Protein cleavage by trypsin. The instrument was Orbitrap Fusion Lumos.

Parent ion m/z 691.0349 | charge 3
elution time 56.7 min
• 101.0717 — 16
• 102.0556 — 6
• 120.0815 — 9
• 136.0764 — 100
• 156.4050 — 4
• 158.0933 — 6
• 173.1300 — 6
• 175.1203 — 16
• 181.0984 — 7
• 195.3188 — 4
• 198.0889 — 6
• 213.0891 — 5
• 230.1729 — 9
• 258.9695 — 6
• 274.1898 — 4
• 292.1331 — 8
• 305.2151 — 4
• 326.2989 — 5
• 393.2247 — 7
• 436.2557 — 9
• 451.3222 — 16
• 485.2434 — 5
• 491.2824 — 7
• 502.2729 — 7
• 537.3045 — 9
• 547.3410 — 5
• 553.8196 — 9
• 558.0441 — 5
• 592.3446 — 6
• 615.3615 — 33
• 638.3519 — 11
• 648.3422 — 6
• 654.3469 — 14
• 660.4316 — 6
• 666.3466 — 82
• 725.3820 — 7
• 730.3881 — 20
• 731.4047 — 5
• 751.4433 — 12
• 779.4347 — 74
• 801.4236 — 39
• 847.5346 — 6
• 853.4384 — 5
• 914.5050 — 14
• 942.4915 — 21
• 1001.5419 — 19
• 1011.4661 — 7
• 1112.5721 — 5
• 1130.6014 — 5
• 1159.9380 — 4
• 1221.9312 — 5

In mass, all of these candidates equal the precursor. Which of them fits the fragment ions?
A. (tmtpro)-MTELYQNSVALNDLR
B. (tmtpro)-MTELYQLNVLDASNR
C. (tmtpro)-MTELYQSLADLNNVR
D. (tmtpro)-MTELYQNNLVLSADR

Pick C, (tmtpro)-MTELYQSLADLNNVR.

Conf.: 99%
Labelled peaks:
Imm-Q	101.0717
Imm-E	102.0556
Imm-Y	136.0764
y1-NH3	158.0933
y1	175.1203
y2	274.1898
whole tag	305.2151
b1	436.2557
y4-NH3	485.2434
y4	502.2729
b2	537.3045
y5	615.3615
a3	638.3519
b3-H2O	648.3422
b3	666.3466
y6	730.3881
b4	779.4347
y7	801.4236
y8	914.5050
b5	942.4915
y9	1001.5419
y10-NH3	1112.5721